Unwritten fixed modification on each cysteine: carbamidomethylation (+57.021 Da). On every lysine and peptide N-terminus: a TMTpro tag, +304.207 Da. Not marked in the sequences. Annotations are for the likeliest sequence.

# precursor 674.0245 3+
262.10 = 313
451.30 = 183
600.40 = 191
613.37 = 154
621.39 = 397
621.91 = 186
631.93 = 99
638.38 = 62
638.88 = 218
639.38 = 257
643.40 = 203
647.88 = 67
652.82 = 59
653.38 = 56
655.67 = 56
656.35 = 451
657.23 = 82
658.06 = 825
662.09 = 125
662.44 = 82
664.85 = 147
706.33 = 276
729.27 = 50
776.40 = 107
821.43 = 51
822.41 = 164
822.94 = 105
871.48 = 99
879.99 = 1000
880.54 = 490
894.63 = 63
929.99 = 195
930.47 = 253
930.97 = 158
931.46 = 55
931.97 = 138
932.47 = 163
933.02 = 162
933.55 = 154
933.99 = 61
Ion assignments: y2+ = 262.10, b6++ = 600.40, b7++ = 658.06, y6+ = 706.33, b2-H2O+ = 776.40, y7+ = 821.43, b10++ = 822.41, b11++ = 879.99
Ranking:
1) KGSNGFDLTDDSR [probable, 90%]
PTMs: only the fixed ones; Molecular formula: C73[13C]14H140N20[15N]4O30; Monoisotopic mass: 2019.0518 Da; Error: -0.1 ppm; Matched intensity: 37%; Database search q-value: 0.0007; Species: Streptomyces formicae

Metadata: The material is from Streptomyces formicae. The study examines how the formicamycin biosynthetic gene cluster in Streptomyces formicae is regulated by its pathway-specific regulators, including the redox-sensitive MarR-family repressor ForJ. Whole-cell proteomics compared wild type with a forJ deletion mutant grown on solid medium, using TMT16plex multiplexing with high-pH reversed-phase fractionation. Recorded for this sample: material: whole-cell biomass; medium: SFM agar; time: 5 days growth. The protease used was trypsin. Mass spectrometer Orbitrap Eclipse, fragmentation CID. Fragments were measured at unit resolution, so match them within 0.5 m/z.